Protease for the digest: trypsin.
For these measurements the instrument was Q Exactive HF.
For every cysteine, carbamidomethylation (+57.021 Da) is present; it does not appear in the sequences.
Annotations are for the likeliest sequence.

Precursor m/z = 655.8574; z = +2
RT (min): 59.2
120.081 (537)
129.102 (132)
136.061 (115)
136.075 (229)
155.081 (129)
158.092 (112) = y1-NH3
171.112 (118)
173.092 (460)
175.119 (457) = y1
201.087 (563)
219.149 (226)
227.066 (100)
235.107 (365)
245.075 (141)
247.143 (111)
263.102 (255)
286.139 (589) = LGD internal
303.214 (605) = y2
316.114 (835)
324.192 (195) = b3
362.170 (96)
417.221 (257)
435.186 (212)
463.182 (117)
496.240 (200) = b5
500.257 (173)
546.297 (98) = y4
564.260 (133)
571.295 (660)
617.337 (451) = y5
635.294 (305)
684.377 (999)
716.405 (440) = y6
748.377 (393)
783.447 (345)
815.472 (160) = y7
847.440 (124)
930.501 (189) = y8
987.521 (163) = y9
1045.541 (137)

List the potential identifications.
1. [Gln->pyro-Glu]-QVLGDVVAQDKR (99%)
Likely also present: AEDFVLAM[Oxidation]GQGR [z=2] - 201.09 b2 | 316.11 b3 | 417.22 y4 | 463.18 b4 | 564.26 y5 | 635.29 y6 | 748.38 y7 | 847.44 y8